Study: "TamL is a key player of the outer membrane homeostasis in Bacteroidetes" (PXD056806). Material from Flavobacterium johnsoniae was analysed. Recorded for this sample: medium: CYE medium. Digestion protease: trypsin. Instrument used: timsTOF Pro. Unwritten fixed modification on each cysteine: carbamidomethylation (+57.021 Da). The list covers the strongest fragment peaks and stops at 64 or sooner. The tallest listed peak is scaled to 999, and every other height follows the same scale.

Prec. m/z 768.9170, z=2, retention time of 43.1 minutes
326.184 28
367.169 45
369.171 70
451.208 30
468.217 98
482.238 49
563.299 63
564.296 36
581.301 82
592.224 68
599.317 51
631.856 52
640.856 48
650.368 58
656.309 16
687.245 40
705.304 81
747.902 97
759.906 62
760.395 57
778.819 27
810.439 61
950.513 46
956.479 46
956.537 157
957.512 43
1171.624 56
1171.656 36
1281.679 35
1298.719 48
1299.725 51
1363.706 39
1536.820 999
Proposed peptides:
* THQTIQQIANNLR (confidence 90%)
PTMs: none; Elemental formula: C64H109N23O21; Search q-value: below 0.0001; Measured neutral mass: 1535.819 Da; Order taken from the database: T1-H2, Q6-I8, A9-R13
Fragment annotation: 1536.820 (precursor), 956.537 (y8), 468.217 (b4), 581.301 (b5), 563.299 (b5-H2O), 759.906 (precursor-H2O++), 760.395 (precursor-NH3++), 1299.725 (y11 isotope), 640.856 (y11-H2O++), 1298.719 (y11), 950.513 (b8), 367.169 (b3), 1281.679 (y11-NH3)